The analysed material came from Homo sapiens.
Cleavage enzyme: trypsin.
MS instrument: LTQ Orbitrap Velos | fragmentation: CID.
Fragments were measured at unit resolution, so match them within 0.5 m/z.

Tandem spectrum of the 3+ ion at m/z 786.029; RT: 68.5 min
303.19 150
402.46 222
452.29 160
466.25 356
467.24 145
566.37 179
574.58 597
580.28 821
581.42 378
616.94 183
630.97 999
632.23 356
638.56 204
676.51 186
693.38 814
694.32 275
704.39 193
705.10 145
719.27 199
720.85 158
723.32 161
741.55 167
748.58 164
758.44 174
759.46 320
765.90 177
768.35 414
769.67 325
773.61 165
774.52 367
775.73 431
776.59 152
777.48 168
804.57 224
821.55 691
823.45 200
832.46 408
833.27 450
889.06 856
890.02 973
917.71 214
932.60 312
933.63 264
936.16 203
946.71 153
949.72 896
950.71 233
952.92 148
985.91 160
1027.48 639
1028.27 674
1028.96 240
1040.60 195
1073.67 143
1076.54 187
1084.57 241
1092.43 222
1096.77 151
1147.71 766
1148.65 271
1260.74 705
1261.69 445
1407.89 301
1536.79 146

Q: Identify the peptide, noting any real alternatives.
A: (ac)-M(ox)DFPGHFEQIFQQLNYQR - very high, 99%

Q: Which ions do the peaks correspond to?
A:
303.19  y2
452.29  b3
466.25  y3
467.24  y3 iso1
574.58  b9++
580.28  y4
581.42  y4 iso1
630.97  b10++
676.51  y5-NH3
693.38  y5
694.32  y5 iso1
704.39  b11++
723.32  y17+++
759.46  b12-H2O++
768.35  b12++
804.57  y6-NH3
821.55  y6
823.45  b13-H2O++
832.46  b13++
889.06  b14++
949.72  y7
950.71  y7 iso1
952.92  y15++
1027.48  b16++
1096.77  y8
1147.71  b9
1148.65  b9 iso1
1260.74  b10
1261.69  b10 iso1
1407.89  b11

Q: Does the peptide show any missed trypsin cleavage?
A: It has none.